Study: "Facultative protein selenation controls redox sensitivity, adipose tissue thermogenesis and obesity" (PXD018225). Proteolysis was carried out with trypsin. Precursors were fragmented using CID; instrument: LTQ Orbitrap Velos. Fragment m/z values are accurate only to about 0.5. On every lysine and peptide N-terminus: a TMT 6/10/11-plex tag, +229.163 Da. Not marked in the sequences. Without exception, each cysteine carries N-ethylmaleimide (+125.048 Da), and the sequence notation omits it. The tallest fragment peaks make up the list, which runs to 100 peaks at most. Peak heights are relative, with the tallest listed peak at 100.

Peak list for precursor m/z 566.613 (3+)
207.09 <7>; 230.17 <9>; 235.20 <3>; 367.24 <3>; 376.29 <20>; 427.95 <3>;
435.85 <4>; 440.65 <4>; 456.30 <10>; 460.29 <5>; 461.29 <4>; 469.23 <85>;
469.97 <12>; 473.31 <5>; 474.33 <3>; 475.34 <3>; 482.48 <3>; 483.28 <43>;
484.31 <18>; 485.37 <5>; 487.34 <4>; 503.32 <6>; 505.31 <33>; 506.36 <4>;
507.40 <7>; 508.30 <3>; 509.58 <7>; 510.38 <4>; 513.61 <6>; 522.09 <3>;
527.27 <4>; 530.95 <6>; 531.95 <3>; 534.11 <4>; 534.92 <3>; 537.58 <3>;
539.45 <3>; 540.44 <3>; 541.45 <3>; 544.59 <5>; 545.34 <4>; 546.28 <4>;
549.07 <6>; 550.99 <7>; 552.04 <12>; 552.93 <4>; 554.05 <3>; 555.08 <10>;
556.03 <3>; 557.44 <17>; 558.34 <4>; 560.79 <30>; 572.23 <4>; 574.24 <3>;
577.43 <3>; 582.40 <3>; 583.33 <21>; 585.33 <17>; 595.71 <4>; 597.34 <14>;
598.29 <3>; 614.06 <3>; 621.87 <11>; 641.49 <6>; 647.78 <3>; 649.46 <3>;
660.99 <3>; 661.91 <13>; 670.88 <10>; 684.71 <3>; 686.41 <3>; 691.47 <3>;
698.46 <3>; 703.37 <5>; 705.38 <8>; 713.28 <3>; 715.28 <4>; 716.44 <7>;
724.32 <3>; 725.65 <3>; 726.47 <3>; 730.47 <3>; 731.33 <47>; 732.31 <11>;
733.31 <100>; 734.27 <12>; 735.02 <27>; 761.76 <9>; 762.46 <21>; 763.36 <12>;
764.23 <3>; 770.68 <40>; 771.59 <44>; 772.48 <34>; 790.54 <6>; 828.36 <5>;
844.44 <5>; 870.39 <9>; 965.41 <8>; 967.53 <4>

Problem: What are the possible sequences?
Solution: WSCPHCEK
How sure: firm
Other candidates: n/a

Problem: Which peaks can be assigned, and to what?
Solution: {"376.29": "y(1)", "505.31": "y(2)", "733.31": "y(3)", "870.39": "y(4)", "967.53": "y(5)", "503.32": "b(2)", "731.33": "b(3)", "828.36": "b(4)", "965.41": "b(5)", "483.28": "b(5)^2", "597.34": "b(6)^2", "661.91": "b(7)^2", "703.37": "a(3)", "560.79": "precursor-H2O^3", "506.36": "y(2)+i", "732.31": "b(3)+i", "734.27": "y(3)+i"}